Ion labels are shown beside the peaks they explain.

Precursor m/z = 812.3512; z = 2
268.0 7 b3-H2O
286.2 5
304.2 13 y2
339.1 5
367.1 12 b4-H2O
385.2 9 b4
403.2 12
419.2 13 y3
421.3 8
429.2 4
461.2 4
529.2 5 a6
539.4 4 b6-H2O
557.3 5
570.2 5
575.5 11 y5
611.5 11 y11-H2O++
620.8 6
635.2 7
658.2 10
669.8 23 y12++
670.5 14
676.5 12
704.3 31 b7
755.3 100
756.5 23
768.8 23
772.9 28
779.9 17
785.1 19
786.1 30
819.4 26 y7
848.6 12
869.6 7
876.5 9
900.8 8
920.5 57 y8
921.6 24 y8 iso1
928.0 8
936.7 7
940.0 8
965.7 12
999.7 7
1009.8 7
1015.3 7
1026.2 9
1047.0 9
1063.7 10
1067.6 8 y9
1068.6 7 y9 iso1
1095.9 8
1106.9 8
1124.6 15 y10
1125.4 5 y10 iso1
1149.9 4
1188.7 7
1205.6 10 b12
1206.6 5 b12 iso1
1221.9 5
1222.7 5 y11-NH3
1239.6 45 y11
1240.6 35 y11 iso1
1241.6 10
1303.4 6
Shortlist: {"(+26)-DGSVDGFTPM(ox)GVDER": 0.85}
Cleavages seen: 9 of 14
Precursor neutral mass: 1622.688 Da

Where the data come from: The sample was obtained from Arabidopsis thaliana. Enzymatic digestion was performed using trypsin. Instrument = LTQ Orbitrap Velos. Fragment tolerance: 0.5 m/z.